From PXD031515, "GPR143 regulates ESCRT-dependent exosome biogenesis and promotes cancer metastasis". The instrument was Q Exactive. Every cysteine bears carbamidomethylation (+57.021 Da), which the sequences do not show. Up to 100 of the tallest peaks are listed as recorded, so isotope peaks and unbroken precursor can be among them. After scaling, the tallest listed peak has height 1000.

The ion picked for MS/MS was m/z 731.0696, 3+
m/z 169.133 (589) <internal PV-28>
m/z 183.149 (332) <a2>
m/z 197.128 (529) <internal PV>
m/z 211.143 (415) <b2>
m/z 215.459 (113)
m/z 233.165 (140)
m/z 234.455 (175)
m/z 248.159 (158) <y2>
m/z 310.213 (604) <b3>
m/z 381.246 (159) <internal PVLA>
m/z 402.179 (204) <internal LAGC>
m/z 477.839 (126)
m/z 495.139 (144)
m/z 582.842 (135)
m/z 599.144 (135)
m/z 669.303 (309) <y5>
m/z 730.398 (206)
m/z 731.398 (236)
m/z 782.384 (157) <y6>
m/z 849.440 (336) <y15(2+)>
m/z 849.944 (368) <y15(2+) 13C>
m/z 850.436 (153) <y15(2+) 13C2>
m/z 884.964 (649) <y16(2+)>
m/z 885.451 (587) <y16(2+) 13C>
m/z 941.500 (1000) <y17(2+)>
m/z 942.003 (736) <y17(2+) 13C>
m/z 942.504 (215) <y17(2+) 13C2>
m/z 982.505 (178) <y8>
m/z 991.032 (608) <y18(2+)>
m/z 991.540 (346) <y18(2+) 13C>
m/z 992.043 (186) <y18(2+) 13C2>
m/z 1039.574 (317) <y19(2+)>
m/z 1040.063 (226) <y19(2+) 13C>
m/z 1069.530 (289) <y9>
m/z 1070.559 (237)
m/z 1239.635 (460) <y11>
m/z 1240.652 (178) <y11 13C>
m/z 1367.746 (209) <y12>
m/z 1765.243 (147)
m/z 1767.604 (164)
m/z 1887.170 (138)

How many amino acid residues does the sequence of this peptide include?
20 residues in total.

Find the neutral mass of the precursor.
2190.187 Da, calculated as (m/z − 1.00728) × 3.

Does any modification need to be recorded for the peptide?
No.

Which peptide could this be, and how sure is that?
LPVLAGCLKGLSSLLCNFTK (99%)

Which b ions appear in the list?
b2 and b3.

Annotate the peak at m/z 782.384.
The peak at m/z 782.384 is y6: the last 6 residues (LCNFTK), charge 1+.